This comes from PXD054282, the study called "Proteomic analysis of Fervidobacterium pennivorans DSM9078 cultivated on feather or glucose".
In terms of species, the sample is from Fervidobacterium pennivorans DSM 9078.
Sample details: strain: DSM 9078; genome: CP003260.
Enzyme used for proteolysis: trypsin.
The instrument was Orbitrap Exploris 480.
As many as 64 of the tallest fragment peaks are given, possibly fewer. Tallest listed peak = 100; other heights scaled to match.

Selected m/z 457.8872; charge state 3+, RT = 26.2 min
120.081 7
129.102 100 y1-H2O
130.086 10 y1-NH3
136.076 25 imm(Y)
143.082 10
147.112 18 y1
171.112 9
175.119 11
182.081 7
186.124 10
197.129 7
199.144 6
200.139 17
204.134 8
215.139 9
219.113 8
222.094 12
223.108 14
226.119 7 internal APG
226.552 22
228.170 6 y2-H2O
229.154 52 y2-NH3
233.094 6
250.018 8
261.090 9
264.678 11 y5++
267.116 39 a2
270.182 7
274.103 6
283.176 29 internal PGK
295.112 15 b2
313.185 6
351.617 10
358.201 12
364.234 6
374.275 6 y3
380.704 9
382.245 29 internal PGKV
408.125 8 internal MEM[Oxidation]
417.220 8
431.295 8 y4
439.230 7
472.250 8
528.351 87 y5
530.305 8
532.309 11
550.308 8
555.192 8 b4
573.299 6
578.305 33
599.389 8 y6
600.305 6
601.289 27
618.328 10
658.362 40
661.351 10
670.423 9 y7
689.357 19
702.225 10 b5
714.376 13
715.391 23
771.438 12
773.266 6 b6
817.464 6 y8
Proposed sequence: MYMEM[Oxidation]AAPGKVK 0.95
Modified residues: oxidation on M5
Chemical formula: C59H98N14O17S3
Backbone bonds with an ion: 8 of 11
Measured neutral mass: 1370.640 Da
Order not fixed by the main ion series: M1-Y2, M3-E4, K10-V11
Another precursor seems to contribute: AALGAIQNR, charge 2, m/z 457.26; its peaks: 143.082 b2, 175.119 y1, 313.185 b4, 417.220 y3, 530.305 y4, 658.362 y6